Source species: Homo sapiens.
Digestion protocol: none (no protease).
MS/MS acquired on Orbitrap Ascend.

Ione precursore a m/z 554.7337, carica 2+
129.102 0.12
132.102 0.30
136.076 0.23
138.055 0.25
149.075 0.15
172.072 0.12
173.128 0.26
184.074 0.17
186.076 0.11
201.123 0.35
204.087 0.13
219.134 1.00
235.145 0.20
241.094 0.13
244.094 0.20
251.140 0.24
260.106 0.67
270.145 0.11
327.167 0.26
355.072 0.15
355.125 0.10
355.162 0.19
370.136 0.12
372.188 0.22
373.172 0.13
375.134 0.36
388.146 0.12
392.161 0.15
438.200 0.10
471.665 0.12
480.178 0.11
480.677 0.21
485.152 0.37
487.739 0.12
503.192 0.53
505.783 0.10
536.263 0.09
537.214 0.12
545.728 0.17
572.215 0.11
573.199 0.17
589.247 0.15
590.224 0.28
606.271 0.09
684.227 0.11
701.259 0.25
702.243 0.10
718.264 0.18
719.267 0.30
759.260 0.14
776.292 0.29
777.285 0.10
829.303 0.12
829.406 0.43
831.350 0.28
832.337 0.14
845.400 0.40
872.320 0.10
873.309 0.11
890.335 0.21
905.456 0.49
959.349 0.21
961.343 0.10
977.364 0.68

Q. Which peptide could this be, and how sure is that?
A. MQDQSEGNSL 98%

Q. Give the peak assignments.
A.
219.134	y2
977.364	b9
260.106	b2
503.192	b4
375.134	b3
201.123	y2-H2O
132.102	y1
719.267	b6
776.292	b7
831.350	y8-H2O
590.224	b5
701.259	b6-H2O
372.188	y4-H2O
890.335	b8
959.349	b9-H2O
244.094	internal QD
573.199	b5-NH3
545.728	precursor-H2O++
589.247	y6-NH3
832.337	y8-NH3
759.260	b7-NH3
373.172	y4-NH3
388.146	internal SEGN
172.072	internal GN
873.309	b8-NH3
572.215	b5-H2O
702.243	b6-NH3
872.320	b8-H2O
606.271	y6

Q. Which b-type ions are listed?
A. b2, b3, b4, b5, b6, b7, b8 and b9.

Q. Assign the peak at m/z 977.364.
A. m/z 977.364 = b9; the first 9 residues (MQDQSEGNS), charge 1+.